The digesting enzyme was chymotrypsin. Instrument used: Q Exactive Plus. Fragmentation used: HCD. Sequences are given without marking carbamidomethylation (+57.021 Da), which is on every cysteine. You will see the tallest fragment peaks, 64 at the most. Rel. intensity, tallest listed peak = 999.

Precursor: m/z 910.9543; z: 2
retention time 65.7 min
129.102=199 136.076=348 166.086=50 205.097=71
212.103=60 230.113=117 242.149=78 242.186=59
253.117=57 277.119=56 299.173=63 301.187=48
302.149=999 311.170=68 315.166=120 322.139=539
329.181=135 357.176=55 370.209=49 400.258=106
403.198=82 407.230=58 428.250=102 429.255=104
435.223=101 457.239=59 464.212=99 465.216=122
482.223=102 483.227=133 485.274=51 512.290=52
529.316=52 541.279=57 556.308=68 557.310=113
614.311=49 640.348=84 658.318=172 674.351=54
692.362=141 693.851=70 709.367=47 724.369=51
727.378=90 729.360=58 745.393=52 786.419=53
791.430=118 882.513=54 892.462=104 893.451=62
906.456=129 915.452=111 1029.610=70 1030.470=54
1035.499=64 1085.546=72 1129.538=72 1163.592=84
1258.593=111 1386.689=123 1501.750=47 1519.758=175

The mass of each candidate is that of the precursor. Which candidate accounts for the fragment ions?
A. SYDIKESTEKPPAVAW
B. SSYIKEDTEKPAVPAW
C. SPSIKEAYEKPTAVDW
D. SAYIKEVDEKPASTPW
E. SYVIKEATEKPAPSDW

D, i.e. SAYIKEVDEKPASTPW. The b and y ion matches total 3 for A, 2 for B, 1 for C, 17 for D and 5 for E.

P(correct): 0.99
Assigned peaks: 136.076 [imm(Y)], 205.097 [y1], 242.186 [IK internal], 302.149 [y2], 322.139 [b3], 357.176 [PAST internal], 403.198 [y3], 407.230 [a4], 435.223 [b4], 658.318 [y6], 674.351 [b6-H2O], 692.362 [b6], 693.851 [y12^2+], 786.419 [y7], 791.430 [b7], 906.456 [b8], 915.452 [y8], 1035.499 [b9], 1163.592 [b10], 1258.593 [y11], 1386.689 [y12], 1501.750 [b14-H2O], 1519.758 [b14]